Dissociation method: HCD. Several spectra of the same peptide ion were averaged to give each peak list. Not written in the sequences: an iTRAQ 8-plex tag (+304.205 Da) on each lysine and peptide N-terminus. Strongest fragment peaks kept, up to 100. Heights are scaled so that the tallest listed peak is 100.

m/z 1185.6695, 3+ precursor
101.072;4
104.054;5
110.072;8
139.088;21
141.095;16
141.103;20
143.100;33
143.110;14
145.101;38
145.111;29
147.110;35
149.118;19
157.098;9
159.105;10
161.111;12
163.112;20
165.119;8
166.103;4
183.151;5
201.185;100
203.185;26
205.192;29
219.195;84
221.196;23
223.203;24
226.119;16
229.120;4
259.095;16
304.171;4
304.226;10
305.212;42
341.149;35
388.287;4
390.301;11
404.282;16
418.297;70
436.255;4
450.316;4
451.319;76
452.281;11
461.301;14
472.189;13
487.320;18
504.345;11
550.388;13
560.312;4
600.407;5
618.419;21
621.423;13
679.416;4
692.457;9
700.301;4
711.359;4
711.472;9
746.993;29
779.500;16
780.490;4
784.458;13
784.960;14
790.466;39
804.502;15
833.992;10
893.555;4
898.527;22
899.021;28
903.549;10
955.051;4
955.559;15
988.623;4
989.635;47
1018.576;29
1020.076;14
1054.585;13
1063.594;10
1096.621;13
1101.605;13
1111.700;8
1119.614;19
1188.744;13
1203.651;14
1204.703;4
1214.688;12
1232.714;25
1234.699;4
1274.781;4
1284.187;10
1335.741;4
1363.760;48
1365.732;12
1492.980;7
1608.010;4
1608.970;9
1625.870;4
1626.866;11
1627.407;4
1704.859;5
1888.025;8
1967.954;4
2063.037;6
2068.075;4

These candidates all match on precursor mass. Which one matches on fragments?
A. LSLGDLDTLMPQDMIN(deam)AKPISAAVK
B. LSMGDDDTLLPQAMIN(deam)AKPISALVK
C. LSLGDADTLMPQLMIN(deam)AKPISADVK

A, that is, LSLGDLDTLMPQDMIN(deam)AKPISAAVK. Matched b and y ions by option: 21 for A, 4 for B and 5 for C.

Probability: 99%
Labelled peaks: {"Q immonium": 101.072, "M immonium": 104.054, "whole tag": 305.212, "internal-PQD": 341.149, "a1": 390.301, "b1": 418.297, "y1": 451.319, "internal-MPQD": 472.189, "b2-H2O": 487.320, "y2": 550.388, "b3-H2O": 600.407, "b3": 618.419, "y3": 621.423, "y4": 692.457, "internal-PQDMIN(deam)": 700.301, "y8 2+": 711.472, "y9 2+": 746.993, "y5": 779.500, "y5 isotope": 780.490, "b5": 790.466, "y10 2+": 804.502, "b6": 903.549, "y7": 989.635, "b7": 1018.576, "y15 2+": 1096.621, "b8-H2O": 1101.605, "b8": 1119.614, "a9": 1204.703, "b9-H2O": 1214.688, "b9": 1232.714, "a10": 1335.741, "b10": 1363.760, "y9": 1492.980, "y10": 1608.010, "b16": 2063.037}